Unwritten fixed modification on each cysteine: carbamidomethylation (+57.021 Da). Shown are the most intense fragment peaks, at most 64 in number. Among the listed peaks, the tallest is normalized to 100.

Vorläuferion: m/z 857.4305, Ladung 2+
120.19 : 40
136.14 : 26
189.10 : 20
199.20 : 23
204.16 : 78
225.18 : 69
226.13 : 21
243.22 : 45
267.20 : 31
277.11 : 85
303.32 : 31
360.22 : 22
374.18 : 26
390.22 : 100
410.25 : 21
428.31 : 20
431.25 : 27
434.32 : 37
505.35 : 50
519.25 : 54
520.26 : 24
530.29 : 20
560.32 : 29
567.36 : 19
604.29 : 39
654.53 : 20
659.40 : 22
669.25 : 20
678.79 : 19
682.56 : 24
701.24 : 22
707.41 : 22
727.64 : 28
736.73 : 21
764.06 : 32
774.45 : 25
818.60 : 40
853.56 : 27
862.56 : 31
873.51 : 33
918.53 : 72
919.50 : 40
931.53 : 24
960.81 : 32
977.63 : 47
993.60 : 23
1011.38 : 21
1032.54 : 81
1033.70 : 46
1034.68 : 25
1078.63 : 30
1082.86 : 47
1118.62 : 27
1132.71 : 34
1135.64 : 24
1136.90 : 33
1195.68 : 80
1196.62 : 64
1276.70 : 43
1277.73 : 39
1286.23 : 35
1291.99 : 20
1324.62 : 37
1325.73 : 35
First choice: [+42.0106]-SIFEYNGSAVVAMVGK
Certainty: 99%
Next best: none
Calculated mass: 1712.8444 Da; Matched intensity: 51%; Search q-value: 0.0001; Order not shown by the fragments: S1-I2, G15-K16
Peak identities:
120.19 imm F
136.14 imm Y
204.16 y2
225.18 b2-H2O
243.22 b2
303.32 y3
390.22 b3
431.25 y9 2+
434.32 y4
505.35 y5
519.25 b4
520.26 b4 isotope
604.29 y6
736.73 y14 2+
774.45 y8
853.56 b7
918.53 y10
919.50 y10 isotope
1011.38 b9
1032.54 y11
1033.70 y11 isotope
1195.68 y12
1196.62 y12 isotope
1324.62 y13
1325.73 y13 isotope

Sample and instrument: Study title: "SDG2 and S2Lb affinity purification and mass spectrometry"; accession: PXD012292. The sample was prepared from Arabidopsis thaliana. Sample details: material: seedlings; time: 10 days old. Proteins were digested with trypsin. Instrument used: Orbitrap Fusion. Fragment masses are of low resolution, good to about 0.5 m/z.